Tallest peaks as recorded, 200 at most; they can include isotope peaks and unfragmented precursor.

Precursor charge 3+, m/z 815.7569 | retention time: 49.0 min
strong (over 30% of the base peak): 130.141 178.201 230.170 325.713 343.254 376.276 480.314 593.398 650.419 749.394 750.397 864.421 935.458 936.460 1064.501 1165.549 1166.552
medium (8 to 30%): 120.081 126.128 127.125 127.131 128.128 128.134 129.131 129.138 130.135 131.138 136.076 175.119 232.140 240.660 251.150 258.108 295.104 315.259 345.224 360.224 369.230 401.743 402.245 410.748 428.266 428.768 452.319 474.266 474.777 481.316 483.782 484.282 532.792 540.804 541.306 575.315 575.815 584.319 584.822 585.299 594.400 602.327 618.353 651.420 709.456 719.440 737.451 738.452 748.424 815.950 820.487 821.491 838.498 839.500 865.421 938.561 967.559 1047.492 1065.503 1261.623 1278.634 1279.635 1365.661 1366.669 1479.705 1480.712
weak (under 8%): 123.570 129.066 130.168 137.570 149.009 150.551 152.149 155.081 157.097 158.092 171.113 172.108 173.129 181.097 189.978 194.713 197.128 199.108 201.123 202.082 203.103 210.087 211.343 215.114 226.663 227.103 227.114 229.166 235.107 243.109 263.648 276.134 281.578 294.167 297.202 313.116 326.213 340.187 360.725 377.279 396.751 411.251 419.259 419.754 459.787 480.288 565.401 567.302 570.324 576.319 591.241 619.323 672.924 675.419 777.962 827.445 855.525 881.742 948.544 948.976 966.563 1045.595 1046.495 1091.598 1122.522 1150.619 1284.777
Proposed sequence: [TMT6plex]-LHLGSTQNSLTEADFQELGR
How sure: 99%
Calculated mass: 2444.2499 Da | Error: -0.4 ppm | Share of listed intensity explained: 75% | Source protein: Vacuolar protein sorting-associated protein 4B (Vps4b, P46467) | Position in protein: 312-331 | Protein's organism: Mus musculus | Measured neutral mass: 2444.249 Da
Ions assigned:
ion	m/z
imm. F	120.08
reporter	126.13
reporter	127.13
reporter	127.13
reporter	128.13
reporter	128.13
reporter	129.13
reporter	129.14
reporter	130.14
reporter	130.14
reporter	131.14
y1-NH3	158.09
LG internal	171.11
SL-CO internal	173.13
y1	175.12
SL internal	201.12
NS internal	202.08
y2-NH3	215.11
cleaved tag	230.17
y2	232.14
b2++	240.66
QN internal	243.11
HL internal	251.15
QE internal	258.11
FQ internal	276.13
b3++	297.20
a1	315.26
b4++	325.71
b4++ isotope	326.21
b1	343.25
y3	345.22
b5-H2O++	360.22
b5-H2O++ isotope	360.73
b5++	369.23
b6-H2O++	410.75
b6-H2O++ isotope	411.25
b6++	419.75
a2	452.32
y4	474.27
b7-H2O++	474.78
b2	480.31
b2 isotope	481.32
b7++	483.78
b8++	540.80
b8++ isotope	541.31
a3	565.40
b9-H2O++	575.32
b9-H2O++ isotope	575.82
b9-H2O++ 2nd isotope	576.32
b9++	584.32
b9++ isotope	584.82
y5-NH3	585.30
b3	593.40
b3 isotope	594.40
y5	602.33
b4	650.42
b4 isotope	651.42
a5	709.46
b5-H2O	719.44
b5	737.45
b5 isotope	738.45
y6	749.39
y6 isotope	750.40
b6-H2O	820.49
b6-H2O isotope	821.49
b6	838.50
b6 isotope	839.50
y7	864.42
y7 isotope	865.42
y8	935.46
y8 isotope	936.46
a7	938.56
b7-H2O	948.54
b7	966.56
y9-H2O	1046.50
y9	1064.50
y9 isotope	1065.50
y10	1165.55
y10 isotope	1166.55
y11	1278.63
y11 isotope	1279.64
y12	1365.66
y12 isotope	1366.67
y13	1479.71
y13 isotope	1480.71

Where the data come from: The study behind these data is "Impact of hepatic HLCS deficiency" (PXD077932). The sample originates from Mus musculus. The proteins were cleaved with trypsin. Peptides were fragmented with HCD and the spectra were recorded on Orbitrap Fusion Lumos.